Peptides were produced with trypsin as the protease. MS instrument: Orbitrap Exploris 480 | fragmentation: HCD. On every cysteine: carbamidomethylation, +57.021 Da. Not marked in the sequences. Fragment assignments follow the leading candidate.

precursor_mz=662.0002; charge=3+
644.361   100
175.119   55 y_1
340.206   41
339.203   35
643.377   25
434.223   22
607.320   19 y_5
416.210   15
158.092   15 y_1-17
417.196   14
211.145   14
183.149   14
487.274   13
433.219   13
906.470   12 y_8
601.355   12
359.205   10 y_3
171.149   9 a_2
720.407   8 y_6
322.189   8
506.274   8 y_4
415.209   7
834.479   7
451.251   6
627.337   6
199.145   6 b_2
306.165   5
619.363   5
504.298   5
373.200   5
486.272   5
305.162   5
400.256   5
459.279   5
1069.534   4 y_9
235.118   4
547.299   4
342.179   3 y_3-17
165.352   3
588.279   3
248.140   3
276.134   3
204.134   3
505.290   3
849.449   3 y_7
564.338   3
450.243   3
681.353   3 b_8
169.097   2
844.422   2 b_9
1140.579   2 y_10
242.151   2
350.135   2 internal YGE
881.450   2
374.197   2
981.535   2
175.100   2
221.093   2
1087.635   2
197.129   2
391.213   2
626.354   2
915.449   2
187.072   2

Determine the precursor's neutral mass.
Result 1982.979 Da; calc: (m/z − 1.00728) × 3.

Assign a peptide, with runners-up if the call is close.
1. VVEPAAGGYAYGELTFPSR	99%

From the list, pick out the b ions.
b2, b8 and b9.

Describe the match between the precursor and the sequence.
theoretical_mz=661.9985; error=+2.5 ppm.

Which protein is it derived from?
Poxin (H9JU86), residues 181 to 199 (shared; other genes: 3).

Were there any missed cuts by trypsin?
No missed cleavages.